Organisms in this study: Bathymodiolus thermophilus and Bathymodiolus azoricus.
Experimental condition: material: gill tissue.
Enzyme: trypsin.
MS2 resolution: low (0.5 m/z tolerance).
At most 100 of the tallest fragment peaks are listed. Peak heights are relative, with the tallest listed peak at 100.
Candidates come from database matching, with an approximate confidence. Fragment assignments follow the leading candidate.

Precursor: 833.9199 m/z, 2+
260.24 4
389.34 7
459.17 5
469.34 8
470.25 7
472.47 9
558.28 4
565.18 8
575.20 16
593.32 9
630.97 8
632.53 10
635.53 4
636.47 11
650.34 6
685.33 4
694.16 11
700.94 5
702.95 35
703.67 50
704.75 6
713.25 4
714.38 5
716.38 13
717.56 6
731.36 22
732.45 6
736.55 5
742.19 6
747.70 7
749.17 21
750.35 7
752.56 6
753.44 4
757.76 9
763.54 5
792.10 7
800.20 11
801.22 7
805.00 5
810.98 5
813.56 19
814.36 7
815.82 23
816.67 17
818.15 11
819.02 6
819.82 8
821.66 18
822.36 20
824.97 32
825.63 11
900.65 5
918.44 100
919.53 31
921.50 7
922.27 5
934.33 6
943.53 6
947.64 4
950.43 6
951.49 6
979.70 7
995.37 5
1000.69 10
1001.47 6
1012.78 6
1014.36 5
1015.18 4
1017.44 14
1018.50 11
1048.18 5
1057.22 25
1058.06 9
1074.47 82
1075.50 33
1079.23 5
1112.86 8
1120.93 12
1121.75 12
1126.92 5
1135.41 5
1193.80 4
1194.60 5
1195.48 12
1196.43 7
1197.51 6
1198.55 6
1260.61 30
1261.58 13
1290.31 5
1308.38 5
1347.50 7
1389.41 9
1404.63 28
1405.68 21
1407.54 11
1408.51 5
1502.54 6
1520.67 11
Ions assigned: y2 +IK at 260.24 | y4 +LV at 472.47 | y6 +ED at 716.38 | y8 +SD at 918.44 | y9 +V at 1017.44 | y10 +G at 1074.47 | y11 +W at 1260.61 | y13 +GS at 1404.63 | y13^2 at 702.95 | b5 at 593.32 | b6 +G at 650.34 | b7 +V at 749.17 | b11 at 1195.48 | b12 +L at 1308.38 | b13 +V at 1407.54 | b14 +I at 1520.67 | b5-H2O at 575.20 | b7-H2O at 731.36 | a5 at 565.18 | precursor-H2O^2 at 824.97 | y6 iso1 at 717.56 | b7-H2O iso1 at 732.45 | b7 iso1 at 750.35 | y8 iso1 at 919.53 | y9 iso1 at 1018.50 | y10 iso1 at 1075.50 | b11 iso1 at 1196.43 | y11 iso1 at 1261.58 | y13 iso1 at 1405.68 | b13 iso1 at 1408.51
Assignment: YVGSWGVSDEDLVIK [near certain, 99%]
Modifications: none
Chemical formula: C76H115N17O25
Monoisotopic mass: 1665.8250 Da
Error: +0.1 ppm
Share of listed intensity explained: 51%
Cleavages seen: 10 of 14
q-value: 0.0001
Observed mass: 1665.825 Da
Order not fixed by the main ion series: Y1-V2, G3-S4, S8-D9, E10-D11